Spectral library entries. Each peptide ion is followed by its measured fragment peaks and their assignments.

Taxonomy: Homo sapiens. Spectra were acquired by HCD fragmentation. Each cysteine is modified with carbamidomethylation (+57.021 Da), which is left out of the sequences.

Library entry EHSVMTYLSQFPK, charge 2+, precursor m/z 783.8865
mass: 101.072 | rel_int: 12 | id: imm. Q
mass: 110.072 | rel_int: 26 | id: imm. H
mass: 120.081 | rel_int: 23 | id: imm. F
mass: 129.103 | rel_int: 33 | id: y1-H2O
mass: 136.076 | rel_int: 33 | id: imm. Y
mass: 147.113 | rel_int: 31 | id: y1
mass: 199.181 | rel_int: 11
mass: 221.104 | rel_int: 30
mass: 226.155 | rel_int: 8 | id: y2-H2O
mass: 227.176 | rel_int: 8
mass: 239.113 | rel_int: 10 | id: a2
mass: 244.165 | rel_int: 54 | id: y2
mass: 249.098 | rel_int: 58 | id: b2-H2O
mass: 250.082 | rel_int: 12
mass: 267.109 | rel_int: 100 | id: b2
mass: 336.130 | rel_int: 39 | id: b3-H2O
mass: 354.141 | rel_int: 29 | id: b3
mass: 360.104 | rel_int: 47
mass: 391.234 | rel_int: 8 | id: y3
mass: 407.203 | rel_int: 9
mass: 417.189 | rel_int: 18
mass: 435.199 | rel_int: 36 | id: b4-H2O
mass: 453.209 | rel_int: 12 | id: b4
mass: 491.144 | rel_int: 9
mass: 584.246 | rel_int: 7 | id: b5
mass: 606.323 | rel_int: 10 | id: y5
mass: 713.394 | rel_int: 25
mass: 719.408 | rel_int: 11 | id: y6
mass: 720.395 | rel_int: 9
mass: 766.374 | rel_int: 8
mass: 766.857 | rel_int: 7
mass: 774.879 | rel_int: 9 | id: prec-H2O²⁺
mass: 800.425 | rel_int: 33
mass: 961.439 | rel_int: 7 | id: b8
mass: 963.488 | rel_int: 38
mass: 983.523 | rel_int: 44 | id: y8
mass: 1076.575 | rel_int: 21
mass: 1114.564 | rel_int: 40 | id: y9
mass: 1213.620 | rel_int: 25 | id: y10
mass: 1300.659 | rel_int: 51 | id: y11
Posterior probability: 99%

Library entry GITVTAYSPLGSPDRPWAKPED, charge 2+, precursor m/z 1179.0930
mass: 129.102 | rel_int: 25
mass: 143.118 | rel_int: 24 | id: a2
mass: 171.113 | rel_int: 23 | id: b2
mass: 199.107 | rel_int: 14 | id: internal PE-CO
mass: 201.124 | rel_int: 22 | id: internal TV
mass: 227.103 | rel_int: 33 | id: internal PE
mass: 254.149 | rel_int: 57 | id: b3-H2O
mass: 272.160 | rel_int: 63 | id: b3
mass: 302.170 | rel_int: 16 | id: internal TVT
mass: 325.186 | rel_int: 14
mass: 353.218 | rel_int: 32 | id: b4-H2O
mass: 355.200 | rel_int: 19
mass: 360.139 | rel_int: 94 | id: y3
mass: 371.228 | rel_int: 15 | id: b4
mass: 408.222 | rel_int: 22
mass: 412.219 | rel_int: 25
mass: 472.275 | rel_int: 17 | id: b5
mass: 488.233 | rel_int: 34 | id: y4
mass: 507.297 | rel_int: 25
mass: 525.304 | rel_int: 30 | id: b6-H2O
mass: 543.312 | rel_int: 14 | id: b6
mass: 575.280 | rel_int: 15
mass: 688.365 | rel_int: 19 | id: b7-H2O
mass: 775.394 | rel_int: 17 | id: b8-H2O
mass: 782.887 | rel_int: 16 | id: y14²⁺
mass: 851.448 | rel_int: 15
mass: 998.503 | rel_int: 36 | id: y8
mass: 1170.575 | rel_int: 16 | id: prec-NH3²⁺
mass: 1205.643 | rel_int: 45
mass: 1210.575 | rel_int: 32 | id: y10
mass: 1292.650 | rel_int: 17
mass: 1293.689 | rel_int: 26
mass: 1354.637 | rel_int: 28 | id: y12
mass: 1458.706 | rel_int: 25
mass: 1564.769 | rel_int: 100 | id: y14
mass: 1651.812 | rel_int: 50 | id: y15
mass: 1814.842 | rel_int: 19
mass: 1815.863 | rel_int: 29
mass: 1986.896 | rel_int: 14
mass: 1998.996 | rel_int: 17
Posterior probability: 99%